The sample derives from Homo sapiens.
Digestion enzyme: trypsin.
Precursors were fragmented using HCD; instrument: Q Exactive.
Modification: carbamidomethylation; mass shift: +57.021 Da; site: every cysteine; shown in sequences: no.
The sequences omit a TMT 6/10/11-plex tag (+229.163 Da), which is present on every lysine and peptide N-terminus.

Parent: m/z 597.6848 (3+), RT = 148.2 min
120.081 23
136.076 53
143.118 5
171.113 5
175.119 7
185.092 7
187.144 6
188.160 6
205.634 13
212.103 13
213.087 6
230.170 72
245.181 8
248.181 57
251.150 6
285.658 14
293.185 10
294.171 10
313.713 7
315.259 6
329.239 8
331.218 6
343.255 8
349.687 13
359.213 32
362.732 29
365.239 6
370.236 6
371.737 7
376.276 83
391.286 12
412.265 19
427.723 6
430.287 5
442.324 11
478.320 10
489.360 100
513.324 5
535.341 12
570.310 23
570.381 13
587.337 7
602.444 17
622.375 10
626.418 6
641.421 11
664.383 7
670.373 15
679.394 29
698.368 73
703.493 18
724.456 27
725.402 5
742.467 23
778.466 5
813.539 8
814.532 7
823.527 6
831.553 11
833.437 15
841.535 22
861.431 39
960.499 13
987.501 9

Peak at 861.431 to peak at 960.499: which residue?
A difference of 99.068 is observed; it matches valine (V), residue mass 99.068.

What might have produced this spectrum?
1) EPNQYVQTILK (very strong, 99%)

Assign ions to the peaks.
immonium Y (136.076); int PN (212.103); intact tag (230.170); y2++ (245.181); a1 (331.218); b1 (359.213); y1 (376.276); y2 (489.360); b3 (570.310); y3 (602.444); a4 (670.373); b4 (698.368); y4 (703.493); y5-H2O (813.539); y5-NH3 (814.532); y5 (831.553); a5 (833.437); b5 (861.431); b6 (960.499)

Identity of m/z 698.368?
m/z 698.368 = b4; the first 4 residues (EPNQ), charge 1+.

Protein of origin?
Ral GTPase-activating protein subunit beta (RALGAPB, Q86X10), residues 111 to 121.

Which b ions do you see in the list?
b1, b3, b4, b5 and b6.